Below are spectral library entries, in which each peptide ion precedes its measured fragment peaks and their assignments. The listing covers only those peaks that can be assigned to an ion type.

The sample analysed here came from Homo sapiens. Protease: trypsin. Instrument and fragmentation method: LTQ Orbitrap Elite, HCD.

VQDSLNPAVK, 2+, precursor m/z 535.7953
129.10	62	y1-18
130.09	53	y1-17
147.11	132	y1
169.10	62	internal PA
200.14	65	a2
211.11	245	b2-17
212.10	66	internal NP
228.13	335	b2
244.09	130	internal QD
246.18	138	y2
268.16	79	internal PAV
343.16	67	b3
414.27	679	y4
430.19	73	b4
477.25	270	y9-18(2+)
528.31	223	y5
641.40	96	y6
728.43	302	y7
843.46	999	y8
954.50	259	y9-17
971.51	62	y9
Reliability: high

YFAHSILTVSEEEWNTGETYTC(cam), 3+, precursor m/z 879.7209
120.08	124	imm(F)
133.04	226	imm(C(cam))
136.08	436	imm(Y)
159.08	42	internal TG
159.09	388	imm(W)
179.05	999	y1
201.12	60	internal SI
216.10	71	internal NT
217.08	86	internal SE
237.12	72	internal TY-28
241.08	59	internal EE-18
259.09	78	internal EE
262.08	58	y2-18
265.12	57	internal TY
280.10	745	y2
288.12	58	internal TGE
346.12	66	internal SEE
366.16	35	internal TYT
425.15	63	y3-18
443.16	61	y3
458.24	43	b8-18(2+)
475.16	46	internal SEEE
519.23	81	b4
526.19	47	y4-18
588.25	43	b5-18
606.26	137	b5
701.34	105	b6-18
719.35	146	b6
832.43	204	b7
915.47	193	b8-18
933.49	133	b8
1014.54	160	b9-18
1032.55	123	b9
1101.56	71	b10-18
1248.62	50	b11
1506.71	150	b13
1692.79	50	b14
Reliability: high